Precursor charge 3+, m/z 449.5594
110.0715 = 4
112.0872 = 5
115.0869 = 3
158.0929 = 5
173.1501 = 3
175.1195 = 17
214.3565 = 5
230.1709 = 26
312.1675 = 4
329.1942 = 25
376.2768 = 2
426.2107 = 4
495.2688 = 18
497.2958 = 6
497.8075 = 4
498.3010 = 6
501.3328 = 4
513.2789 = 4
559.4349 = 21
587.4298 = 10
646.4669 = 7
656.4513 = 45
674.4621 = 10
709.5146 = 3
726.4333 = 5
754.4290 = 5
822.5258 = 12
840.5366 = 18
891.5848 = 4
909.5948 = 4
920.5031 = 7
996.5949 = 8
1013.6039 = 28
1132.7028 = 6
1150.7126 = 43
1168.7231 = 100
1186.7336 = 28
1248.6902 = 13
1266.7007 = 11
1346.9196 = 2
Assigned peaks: 175.1195 (y1); 329.1942 (y3); 587.4298 (b1); 754.4290 (b2); 158.0929 (y1-NH3); 312.1675 (y3-NH3); 495.2688 (y5-H3PO4); 656.4513 (b2-H3PO4); 920.5031 (b4-H3PO4); 559.4349 (a1); 726.4333 (a2); 112.0872 (imm(R-NH3)); 230.1709 (whole tag)
Top candidate: (tmt)-K(tmt)S(ph)PS(ph)PGR
Certainty: very high, 99%
Modifications: a TMT 6/10/11-plex tag on the N-terminus, a TMT 6/10/11-plex tag on K1, phosphorylation on S2 and phosphorylation on S4
Elemental formula: C46[13C]8H95N13[15N]2O20P2
Calculated monoisotopic mass: 1345.6562 Da
Explained intensity: 36%
Residues the ladder does not order: P3-S4, P5-G6

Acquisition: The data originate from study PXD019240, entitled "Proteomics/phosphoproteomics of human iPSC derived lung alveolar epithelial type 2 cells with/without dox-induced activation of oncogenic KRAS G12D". The sample was obtained from Homo sapiens. Experimental condition: strain: iPSC line with NKX2-1 GFP and SFTPC tdTomato reporters; material: iPSC-derived alveolar epithelial type 2 cells; genotype: doxycycline-inducible KRAS G12D in AAVS1; extract: phosphopeptide enrichment; tmt mix: doxycycline vs vehicle. The peptides result from digestion with trypsin. The instrument in this experiment was Q Exactive HF-X. The peak lists were processed by MaxQuant, which moves fragments of known charge to their 1+ m/z.